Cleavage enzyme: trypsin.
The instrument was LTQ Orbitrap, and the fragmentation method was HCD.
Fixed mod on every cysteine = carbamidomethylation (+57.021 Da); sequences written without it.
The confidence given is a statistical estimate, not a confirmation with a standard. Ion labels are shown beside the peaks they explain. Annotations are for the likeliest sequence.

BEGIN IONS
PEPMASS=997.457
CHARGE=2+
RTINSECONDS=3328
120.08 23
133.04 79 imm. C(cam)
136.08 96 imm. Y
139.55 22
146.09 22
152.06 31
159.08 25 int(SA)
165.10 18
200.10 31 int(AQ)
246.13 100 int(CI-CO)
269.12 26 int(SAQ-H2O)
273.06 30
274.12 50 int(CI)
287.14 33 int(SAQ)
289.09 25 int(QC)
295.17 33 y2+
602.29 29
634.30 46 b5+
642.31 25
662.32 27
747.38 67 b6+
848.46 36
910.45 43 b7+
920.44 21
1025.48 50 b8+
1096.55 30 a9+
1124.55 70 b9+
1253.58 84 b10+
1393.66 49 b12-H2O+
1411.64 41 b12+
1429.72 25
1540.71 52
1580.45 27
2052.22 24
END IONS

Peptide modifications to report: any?
No, none.

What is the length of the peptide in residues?
Peptide length = 16 residues.

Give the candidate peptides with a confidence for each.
{"YGYIHLYDVESAQCIY": "99%"}